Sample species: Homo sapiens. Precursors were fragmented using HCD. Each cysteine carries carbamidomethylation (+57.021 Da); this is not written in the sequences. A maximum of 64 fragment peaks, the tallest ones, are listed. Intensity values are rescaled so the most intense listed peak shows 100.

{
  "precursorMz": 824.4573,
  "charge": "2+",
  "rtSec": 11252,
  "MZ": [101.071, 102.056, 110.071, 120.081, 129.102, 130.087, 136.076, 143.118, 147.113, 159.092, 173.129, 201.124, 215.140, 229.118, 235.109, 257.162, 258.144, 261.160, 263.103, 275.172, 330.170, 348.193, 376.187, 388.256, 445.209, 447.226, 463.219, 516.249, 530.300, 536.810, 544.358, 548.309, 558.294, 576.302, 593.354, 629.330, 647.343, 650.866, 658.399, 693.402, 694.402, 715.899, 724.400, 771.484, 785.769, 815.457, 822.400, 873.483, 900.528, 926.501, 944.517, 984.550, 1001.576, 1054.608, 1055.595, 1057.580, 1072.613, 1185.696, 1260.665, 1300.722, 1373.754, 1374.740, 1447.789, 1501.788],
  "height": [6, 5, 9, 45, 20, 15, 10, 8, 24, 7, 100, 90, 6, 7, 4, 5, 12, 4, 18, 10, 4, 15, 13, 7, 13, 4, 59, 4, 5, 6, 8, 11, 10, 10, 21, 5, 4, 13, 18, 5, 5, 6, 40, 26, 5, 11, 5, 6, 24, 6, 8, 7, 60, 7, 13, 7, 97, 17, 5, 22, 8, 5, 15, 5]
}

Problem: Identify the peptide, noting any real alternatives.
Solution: SIFDIATELNRLQK, secure

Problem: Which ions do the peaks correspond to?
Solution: 173.129 is a2+, 1072.613 is y9+, 201.124 is b2+, 1001.576 is y8+, 463.219 is b4+, 120.081 is imm(F), 724.400 is y12++, 771.484 is y6+, 147.113 is y1+, 900.528 is y7+, 1300.722 is y11+, 593.354 is y10++, 129.102 is y1-H2O+, 263.103 is FD internal, 658.399 is y5+, 1185.696 is y10+, 130.087 is y1-NH3+, 1447.789 is y12+, 348.193 is b3+, 376.187 is IFD internal, 445.209 is b4-H2O+, 1055.595 is y9-NH3+, 650.866 is y11++, 258.144 is y2-NH3+, 548.309 is a5+, 815.457 is prec-H2O++, 558.294 is b5-H2O+, 576.302 is b5+, 275.172 is y2+, 1373.754 is b12+, 544.358 is y4+, 984.550 is y8-NH3+, 388.256 is y3+, 1054.608 is y9-H2O+, 229.118 is DI internal, 101.071 is imm(Q), 536.810 is y9++, 257.162 is y2-H2O+, 102.056 is imm(E), 629.330 is b6-H2O+, 1260.665 is b11+, 647.343 is b6+, 261.160 is IF internal, 447.226 is FDIA internal, 235.109 is FD-CO internal

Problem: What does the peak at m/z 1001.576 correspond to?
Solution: The annotation at m/z 1001.576 is y8+, which stands for the last 8 residues (TELNRLQK), charge 1+.

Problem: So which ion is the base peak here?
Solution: The ion a2+ accounts for m/z 173.129: the first 2 residues (SI), charge 1+, minus CO.

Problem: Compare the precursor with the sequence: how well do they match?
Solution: The error is +0.5 ppm, given a calculated m/z of 824.4569.